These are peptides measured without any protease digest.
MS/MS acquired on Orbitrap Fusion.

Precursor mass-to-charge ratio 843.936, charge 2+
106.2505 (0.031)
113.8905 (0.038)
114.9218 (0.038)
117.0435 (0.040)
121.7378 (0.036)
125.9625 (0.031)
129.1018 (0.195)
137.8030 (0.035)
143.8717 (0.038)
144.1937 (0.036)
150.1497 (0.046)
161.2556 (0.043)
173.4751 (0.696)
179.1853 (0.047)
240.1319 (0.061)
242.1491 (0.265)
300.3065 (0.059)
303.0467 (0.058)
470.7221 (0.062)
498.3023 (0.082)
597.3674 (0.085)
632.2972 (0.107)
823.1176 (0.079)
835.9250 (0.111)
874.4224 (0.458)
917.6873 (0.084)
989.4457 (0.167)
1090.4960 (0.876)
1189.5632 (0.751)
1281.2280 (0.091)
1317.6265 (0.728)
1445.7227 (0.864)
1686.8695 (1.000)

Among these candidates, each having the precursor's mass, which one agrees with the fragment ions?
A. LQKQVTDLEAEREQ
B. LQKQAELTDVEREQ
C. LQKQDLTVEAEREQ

Answer: A
Totals of matched b and y ions: 10 for A, 5 for B and 6 for C.

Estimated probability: 99%
Labelled peaks:
1090.4960  y9
1445.7227  y12
1189.5632  y10
1317.6265  y11
874.4224  y7
242.1491  b2
989.4457  y8
632.2972  y5
597.3674  b5
498.3023  b4